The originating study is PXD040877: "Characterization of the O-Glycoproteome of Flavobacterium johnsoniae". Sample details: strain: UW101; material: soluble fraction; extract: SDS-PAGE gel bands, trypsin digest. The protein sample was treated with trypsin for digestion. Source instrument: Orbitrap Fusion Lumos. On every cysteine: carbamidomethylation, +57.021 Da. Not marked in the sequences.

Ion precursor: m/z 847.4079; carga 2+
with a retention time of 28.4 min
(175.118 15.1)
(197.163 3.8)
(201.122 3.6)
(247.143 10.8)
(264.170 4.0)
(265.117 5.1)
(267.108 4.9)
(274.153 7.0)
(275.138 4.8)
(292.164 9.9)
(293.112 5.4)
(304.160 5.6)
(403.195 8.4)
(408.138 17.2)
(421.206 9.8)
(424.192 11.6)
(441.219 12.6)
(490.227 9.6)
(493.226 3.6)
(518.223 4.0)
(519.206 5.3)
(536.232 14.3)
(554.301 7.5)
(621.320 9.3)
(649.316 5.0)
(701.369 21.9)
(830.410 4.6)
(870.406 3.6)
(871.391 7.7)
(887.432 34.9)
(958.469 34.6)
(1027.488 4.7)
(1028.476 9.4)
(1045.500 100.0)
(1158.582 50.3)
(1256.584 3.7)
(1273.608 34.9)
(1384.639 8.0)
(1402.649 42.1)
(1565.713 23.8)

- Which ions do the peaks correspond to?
  y1 175.118, int. IS 201.122, a2 264.170, int. YE-28 265.117, int. HE 267.108, b2-18 274.153, b2-17 275.138, b2 292.164, int. YE 293.112, y2 304.160, b3-18 403.195, int. YED 408.138, b3 421.206, y3-17 424.192, y3 441.219, b4-18 518.223, b4-17 519.206, b4 536.232, y4 554.301, a5 621.320, b5 649.316, y5 701.369, y6 830.410, y7-17 870.406, y7 887.432, y8 958.469, y9-18 1027.488, y9-17 1028.476, y9 1045.500, y10 1158.582, y11-17 1256.584, y11 1273.608, y12-18 1384.639, y12 1402.649, y13 1565.713

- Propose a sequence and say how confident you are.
  1. KYEDISAGEFLHER	0.99